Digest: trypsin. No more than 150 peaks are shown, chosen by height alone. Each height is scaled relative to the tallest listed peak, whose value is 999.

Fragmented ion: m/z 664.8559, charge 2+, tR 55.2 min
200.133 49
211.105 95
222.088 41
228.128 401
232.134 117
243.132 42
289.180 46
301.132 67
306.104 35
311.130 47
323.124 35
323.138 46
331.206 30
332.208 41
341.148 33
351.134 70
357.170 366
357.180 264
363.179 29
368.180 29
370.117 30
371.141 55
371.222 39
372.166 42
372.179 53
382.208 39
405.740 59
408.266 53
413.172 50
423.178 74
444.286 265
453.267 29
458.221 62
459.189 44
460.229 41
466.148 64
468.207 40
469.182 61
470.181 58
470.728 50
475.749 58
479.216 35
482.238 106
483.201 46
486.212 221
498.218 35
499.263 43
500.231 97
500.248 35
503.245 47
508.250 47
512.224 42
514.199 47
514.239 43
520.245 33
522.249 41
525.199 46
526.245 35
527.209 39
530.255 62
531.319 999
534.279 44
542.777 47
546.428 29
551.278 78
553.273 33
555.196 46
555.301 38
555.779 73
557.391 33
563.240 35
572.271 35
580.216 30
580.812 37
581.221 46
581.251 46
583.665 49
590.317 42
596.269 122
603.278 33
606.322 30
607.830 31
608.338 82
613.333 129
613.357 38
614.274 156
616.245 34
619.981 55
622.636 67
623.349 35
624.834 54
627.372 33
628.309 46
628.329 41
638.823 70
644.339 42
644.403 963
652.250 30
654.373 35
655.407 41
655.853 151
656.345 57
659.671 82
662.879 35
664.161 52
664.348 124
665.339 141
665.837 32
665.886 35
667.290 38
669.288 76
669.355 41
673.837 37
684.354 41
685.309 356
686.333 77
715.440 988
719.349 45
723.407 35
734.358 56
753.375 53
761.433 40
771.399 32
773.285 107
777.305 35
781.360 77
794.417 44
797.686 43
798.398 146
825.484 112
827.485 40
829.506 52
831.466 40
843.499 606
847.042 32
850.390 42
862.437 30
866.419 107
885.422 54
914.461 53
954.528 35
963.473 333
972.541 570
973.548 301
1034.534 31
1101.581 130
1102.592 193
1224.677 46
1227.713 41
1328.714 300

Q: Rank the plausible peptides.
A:
  NLEEQAISLVGR: very strong, 99%

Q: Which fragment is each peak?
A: {"331.206": "y3 +VGR", "444.286": "y4 +L", "531.319": "y5 +S", "644.403": "y6 +I", "715.440": "y7 +A", "843.499": "y8 +Q", "972.541": "y9 +E", "1101.581": "y10 +E", "607.830": "y11++ +L", "357.170": "b3 +NLE", "486.212": "b4 +E", "614.274": "b5 +Q", "685.309": "b6 +A", "798.398": "b7 +I", "885.422": "b8 +S", "627.372": "y6-NH3", "825.484": "y8-H2O", "954.528": "y9-H2O", "542.777": "y10-NH3++", "211.105": "b2-NH3", "468.207": "b4-H2O", "596.269": "b5-H2O", "781.360": "b7-NH3", "458.221": "a4", "655.853": "precursor-H2O++", "656.345": "precursor-NH3++", "1328.714": "precursor", "243.132": "internal LE", "500.231": "internal LEEQ", "973.548": "y9 iso1"}

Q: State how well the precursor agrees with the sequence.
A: Since the calculated m/z is 664.8621, the error works out to -9.3 ppm.

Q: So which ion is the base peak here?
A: That's y5 at m/z 531.319, in other words the last 5 residues (SLVGR), charge 1+.